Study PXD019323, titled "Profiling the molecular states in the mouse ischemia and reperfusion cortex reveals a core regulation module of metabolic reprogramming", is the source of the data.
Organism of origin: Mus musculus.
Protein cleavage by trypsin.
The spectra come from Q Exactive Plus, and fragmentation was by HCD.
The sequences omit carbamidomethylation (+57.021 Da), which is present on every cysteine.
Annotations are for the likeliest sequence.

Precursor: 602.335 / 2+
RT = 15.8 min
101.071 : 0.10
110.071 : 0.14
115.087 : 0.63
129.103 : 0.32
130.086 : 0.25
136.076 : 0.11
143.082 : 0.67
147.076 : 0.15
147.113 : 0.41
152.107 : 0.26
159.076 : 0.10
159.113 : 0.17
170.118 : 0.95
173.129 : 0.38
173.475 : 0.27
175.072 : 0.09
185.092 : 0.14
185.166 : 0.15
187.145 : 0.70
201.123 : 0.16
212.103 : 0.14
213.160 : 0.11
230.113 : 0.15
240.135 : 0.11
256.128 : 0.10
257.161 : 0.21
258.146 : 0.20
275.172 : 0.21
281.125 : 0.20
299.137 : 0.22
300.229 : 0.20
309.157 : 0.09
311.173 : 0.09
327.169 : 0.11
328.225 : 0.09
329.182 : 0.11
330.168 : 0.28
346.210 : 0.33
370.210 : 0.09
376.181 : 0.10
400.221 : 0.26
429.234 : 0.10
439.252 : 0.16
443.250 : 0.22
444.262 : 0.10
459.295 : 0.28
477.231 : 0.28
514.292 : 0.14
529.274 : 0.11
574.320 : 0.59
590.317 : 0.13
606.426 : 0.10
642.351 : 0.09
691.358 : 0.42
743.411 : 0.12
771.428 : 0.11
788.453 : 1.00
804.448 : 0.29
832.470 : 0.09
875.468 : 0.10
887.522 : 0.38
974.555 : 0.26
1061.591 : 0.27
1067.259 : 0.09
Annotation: 147.113 y_1; 275.172 y_2; 346.210 y_3; 459.295 y_4; 574.320 y_5; 788.453 y_6; 887.522 y_7; 444.262 y_7^2+; 974.555 y_8; 1061.591 y_9; 143.082 b_2; 230.113 b_3; 129.103 y_1-H2O; 130.086 y_1-NH3; 257.161 y_2-H2O; 258.146 y_2-NH3; 329.182 y_3-NH3; 771.428 y_6-NH3; 212.103 b_3-H2O; 299.137 b_4-H2O; 115.087 a_2; 147.076 internal SS-CO; 159.076 internal AS; 175.072 internal SS; 330.168 internal K[hydroxyisobutyryl]D; 429.234 internal VK[hydroxyisobutyryl]D; 443.250 internal K[hydroxyisobutyryl]DL; 514.292 internal K[hydroxyisobutyryl]DLA; 101.071 imm Q
Call: AASSVK[hydroxyisobutyryl]DLAQK [0.90]
PTMs: hydroxyisobutyrylation on K6
Molecular formula: C51H90N14O19
Calculated mass: 1202.6507 Da
Share of listed intensity explained: 54%
Organism: Mus musculus